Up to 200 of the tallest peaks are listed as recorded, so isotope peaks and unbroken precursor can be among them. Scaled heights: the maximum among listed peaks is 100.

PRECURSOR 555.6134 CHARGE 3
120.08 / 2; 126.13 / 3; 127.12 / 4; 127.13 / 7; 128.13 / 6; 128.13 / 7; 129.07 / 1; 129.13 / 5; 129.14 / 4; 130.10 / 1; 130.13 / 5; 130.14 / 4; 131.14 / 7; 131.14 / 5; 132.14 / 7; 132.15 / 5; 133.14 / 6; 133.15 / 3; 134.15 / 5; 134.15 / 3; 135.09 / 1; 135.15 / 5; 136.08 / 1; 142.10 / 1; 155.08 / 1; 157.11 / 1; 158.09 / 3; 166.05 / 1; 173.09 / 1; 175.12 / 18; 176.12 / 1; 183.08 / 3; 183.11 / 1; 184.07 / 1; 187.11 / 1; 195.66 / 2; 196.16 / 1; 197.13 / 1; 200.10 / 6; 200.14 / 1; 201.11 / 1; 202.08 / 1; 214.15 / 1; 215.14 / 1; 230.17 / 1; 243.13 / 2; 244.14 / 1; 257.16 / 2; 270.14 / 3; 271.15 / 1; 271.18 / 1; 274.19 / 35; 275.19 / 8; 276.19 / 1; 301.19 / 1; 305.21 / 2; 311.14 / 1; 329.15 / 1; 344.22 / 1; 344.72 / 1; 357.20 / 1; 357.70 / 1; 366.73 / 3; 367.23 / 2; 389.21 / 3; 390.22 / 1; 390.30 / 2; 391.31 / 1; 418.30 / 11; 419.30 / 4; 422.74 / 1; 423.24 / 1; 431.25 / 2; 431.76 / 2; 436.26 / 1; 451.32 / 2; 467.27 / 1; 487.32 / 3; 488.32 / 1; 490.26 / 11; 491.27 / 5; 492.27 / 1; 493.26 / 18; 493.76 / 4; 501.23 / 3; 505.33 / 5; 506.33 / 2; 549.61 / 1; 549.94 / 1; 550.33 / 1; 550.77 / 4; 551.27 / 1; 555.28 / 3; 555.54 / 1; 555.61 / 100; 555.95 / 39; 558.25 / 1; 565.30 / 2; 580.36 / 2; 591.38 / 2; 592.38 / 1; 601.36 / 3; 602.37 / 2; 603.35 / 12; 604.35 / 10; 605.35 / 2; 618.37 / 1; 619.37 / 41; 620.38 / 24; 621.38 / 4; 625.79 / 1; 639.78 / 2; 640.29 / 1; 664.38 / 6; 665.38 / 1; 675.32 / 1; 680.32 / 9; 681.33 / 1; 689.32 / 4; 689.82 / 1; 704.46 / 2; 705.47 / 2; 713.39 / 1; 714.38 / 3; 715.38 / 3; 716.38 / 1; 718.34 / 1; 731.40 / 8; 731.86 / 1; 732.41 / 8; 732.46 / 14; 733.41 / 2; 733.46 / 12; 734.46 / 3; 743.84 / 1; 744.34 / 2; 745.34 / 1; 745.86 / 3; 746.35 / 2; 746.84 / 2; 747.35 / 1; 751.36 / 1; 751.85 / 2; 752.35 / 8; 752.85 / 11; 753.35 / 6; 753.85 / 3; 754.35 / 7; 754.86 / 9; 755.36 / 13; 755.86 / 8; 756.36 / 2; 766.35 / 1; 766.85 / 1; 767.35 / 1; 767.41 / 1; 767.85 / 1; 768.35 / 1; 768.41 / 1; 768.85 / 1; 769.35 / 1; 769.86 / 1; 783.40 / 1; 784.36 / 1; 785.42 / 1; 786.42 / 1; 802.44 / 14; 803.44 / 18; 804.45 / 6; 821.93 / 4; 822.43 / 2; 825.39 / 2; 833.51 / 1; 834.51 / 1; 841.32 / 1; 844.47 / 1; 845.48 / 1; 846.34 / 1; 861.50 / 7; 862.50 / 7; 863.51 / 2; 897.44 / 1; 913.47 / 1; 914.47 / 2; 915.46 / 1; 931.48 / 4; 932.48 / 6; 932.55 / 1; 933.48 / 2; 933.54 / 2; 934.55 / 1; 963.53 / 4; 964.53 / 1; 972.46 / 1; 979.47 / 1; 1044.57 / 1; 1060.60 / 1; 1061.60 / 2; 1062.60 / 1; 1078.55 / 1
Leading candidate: [TMTpro]-MEDALDNYVIR, carrying a sodium ion in place of a proton (+21.982 Da) at an undetermined site, probability 0.85
Assigned peaks: 175.12: y1 +R | 550.33: y4 +YVI | 664.38: y5 +N | 914.47: y7 +LD[Cation:Na] | 493.26: y8^2 +A | 550.77: y9^2 +D | 436.26: b1 +[TMTpro]-M | 565.30: b2 +E | 680.32: b3 +D | 751.36: b4 +A | 157.11: y1-H2O | 158.09: y1-NH3 | 271.18: y2-NH3 | 784.36: y6-NH3 | 897.44: y7-NH3 | 549.61: precursor-H2O^3 | 555.61: precursor^3 | 136.08: immonium Y | 305.21: cleaved tag | 126.13: reporter ion | 127.12: reporter ion | 127.13: reporter ion | 128.13: reporter ion | 128.13: reporter ion | 129.13: reporter ion | 129.14: reporter ion | 130.13: reporter ion | 130.14: reporter ion | 131.14: reporter ion | 131.14: reporter ion | 132.14: reporter ion | 132.15: reporter ion | 133.14: reporter ion | 133.15: reporter ion | 134.15: reporter ion | 134.15: reporter ion | 135.15: reporter ion | 176.12: y1+i | 493.76: y8^2+i | 549.94: precursor-H2O^3+i | 551.27: y9^2+i | 555.95: precursor^3+i | 665.38: y5+i | 681.33: b3+i

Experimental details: Sample: Mus musculus. Experimental condition: extract: streptavidin-enriched biotinylated proteins; fraction: fraction 4. The protease here was trypsin. Peptides were fragmented with HCD.